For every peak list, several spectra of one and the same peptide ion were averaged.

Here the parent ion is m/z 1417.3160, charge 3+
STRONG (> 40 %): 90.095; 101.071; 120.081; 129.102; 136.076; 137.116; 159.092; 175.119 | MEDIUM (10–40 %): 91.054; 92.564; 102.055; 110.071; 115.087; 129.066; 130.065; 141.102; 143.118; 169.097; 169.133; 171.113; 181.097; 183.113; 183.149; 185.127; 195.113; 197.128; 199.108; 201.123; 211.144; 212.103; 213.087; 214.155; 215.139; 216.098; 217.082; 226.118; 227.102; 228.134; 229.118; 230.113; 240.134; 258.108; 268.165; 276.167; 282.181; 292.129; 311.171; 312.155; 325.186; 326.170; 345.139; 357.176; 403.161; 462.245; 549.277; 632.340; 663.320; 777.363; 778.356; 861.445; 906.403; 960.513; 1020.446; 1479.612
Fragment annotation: {"y1": 175.119, "y2": 276.167, "y3": 462.245, "y4": 549.277, "y5": 663.320, "y6": 777.363, "y7": 906.403, "y8": 1020.446, "y13": 1479.612, "b2": 171.113, "b6": 632.340, "b8": 861.445, "b9": 960.513, "a2": 143.118, "internal TDQ": 345.139, "internal DQL": 357.176, "imm Q": 101.071, "imm E": 102.055, "imm F": 120.081, "imm Y": 136.076, "imm W": 159.092, "y6 isotope": 778.356}
Sequences that fit: {"LGFKGETQVTDQLTGYGQWEYQIQGN[Deamidated]SAENENNSWTR": "80%", "LGFKGETQVTDQLTGYGQWEYQIQGNSAEN[Deamidated]ENNSWTR": "5%"}
The doubt is over which residue is modified.
From protein: Outer membrane porin C (ompC, P06996); Position in protein: 59-95

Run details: The sample is from Escherichia coli. Dissociation method: HCD.